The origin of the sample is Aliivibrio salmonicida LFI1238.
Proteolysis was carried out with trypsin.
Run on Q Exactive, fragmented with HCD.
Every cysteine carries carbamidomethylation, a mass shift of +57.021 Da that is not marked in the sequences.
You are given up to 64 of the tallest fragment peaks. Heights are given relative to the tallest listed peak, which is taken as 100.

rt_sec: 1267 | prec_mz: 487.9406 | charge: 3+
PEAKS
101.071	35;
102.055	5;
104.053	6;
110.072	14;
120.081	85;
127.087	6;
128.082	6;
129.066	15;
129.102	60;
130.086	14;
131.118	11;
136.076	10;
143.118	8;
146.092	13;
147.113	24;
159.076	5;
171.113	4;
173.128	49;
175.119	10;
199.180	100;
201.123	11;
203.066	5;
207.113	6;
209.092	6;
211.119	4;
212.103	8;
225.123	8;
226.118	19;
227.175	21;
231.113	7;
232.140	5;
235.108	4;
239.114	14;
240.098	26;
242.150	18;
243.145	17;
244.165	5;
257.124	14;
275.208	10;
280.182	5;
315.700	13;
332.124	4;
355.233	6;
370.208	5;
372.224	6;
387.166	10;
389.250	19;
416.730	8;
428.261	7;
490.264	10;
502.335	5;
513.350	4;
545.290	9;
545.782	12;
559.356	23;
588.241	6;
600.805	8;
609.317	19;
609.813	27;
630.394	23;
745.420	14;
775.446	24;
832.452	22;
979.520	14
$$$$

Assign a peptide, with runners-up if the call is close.
LLQQFSDAGINKK (confidence 99%)

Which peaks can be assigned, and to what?
- imm. Q, 101.07
- imm. F, 120.08
- int(AG), 129.07
- y1-H2O, 129.10
- y1-NH3, 130.09
- int(GI-CO), 143.12
- y1, 147.11
- int(GI), 171.11
- a2, 199.18
- int(SD), 203.07
- int(FS-CO), 207.11
- b2, 227.18
- int(FS), 235.11
- int(LQ), 242.15
- int(NK), 243.15
- int(QQ), 257.12
- y2, 275.21
- y5^2, 280.18
- y6^2, 315.70
- b3, 355.23
- int(LQQ), 370.21
- y3-NH3, 372.22
- y3, 389.25
- y8^2, 416.73
- y9^2, 490.26
- y4, 502.34
- y10-H2O^2, 545.29
- y10-NH3^2, 545.78
- y5, 559.36
- y11-H2O^2, 609.32
- y11-NH3^2, 609.81
- y6, 630.39
- y7, 745.42
- y8, 832.45
- y9, 979.52

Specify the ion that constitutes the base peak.
For m/z 199.180, the assignment is a2: the first 2 residues (LL), charge 1+, minus CO.

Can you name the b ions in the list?
b2 and b3.

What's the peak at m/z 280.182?
The ion y5^2 accounts for m/z 280.182: the last 5 residues (GINKK), charge 2+.

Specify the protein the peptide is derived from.
Translation initiation factor IF-2 (infB, B6ENE2), residues 20 to 32.